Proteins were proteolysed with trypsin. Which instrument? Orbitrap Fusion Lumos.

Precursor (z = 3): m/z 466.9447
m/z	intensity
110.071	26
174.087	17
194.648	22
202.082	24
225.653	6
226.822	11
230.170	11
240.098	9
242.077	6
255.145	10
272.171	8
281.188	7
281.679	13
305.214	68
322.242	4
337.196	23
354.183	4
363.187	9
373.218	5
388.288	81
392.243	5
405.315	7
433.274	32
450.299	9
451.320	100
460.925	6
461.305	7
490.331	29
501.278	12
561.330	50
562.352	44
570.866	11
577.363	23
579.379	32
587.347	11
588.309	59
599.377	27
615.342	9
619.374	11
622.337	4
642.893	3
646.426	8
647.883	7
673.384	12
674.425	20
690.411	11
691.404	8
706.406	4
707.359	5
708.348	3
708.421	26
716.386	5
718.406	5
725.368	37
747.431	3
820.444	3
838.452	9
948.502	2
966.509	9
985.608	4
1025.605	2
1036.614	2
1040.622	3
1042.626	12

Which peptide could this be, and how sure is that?
NSGK(tmtpro)EQK(tmtpro) (99%)

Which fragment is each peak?
174.087 (a2+); 202.082 (b2+); 242.077 (b3-NH3+); 281.679 (y2-NH3++); 305.214 (whole tag); 451.320 (y1+); 562.352 (y2-NH3+); 570.866 (y4++); 577.363 (int. SGK(tmtpro)); 579.379 (y2+); 599.377 (y5++); 619.374 (int. GK(tmtpro)E); 642.893 (y6++); 690.411 (y3-H2O+); 691.404 (b4+); 706.406 (int. SGK(tmtpro)E); 708.421 (y3+); 747.431 (int. GK(tmtpro)EQ); 820.444 (b5+); 948.502 (b6+)

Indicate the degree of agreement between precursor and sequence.
Since the calculated m/z is 466.9447, the error works out to -0.1 ppm.

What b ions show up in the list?
b2, b4, b5 and b6.

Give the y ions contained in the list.
y1, y2, y3, y4, y5 and y6.

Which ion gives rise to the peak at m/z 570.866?
m/z 570.866 is identified as y4++, representing the last 4 residues (KEQK), charge 2+.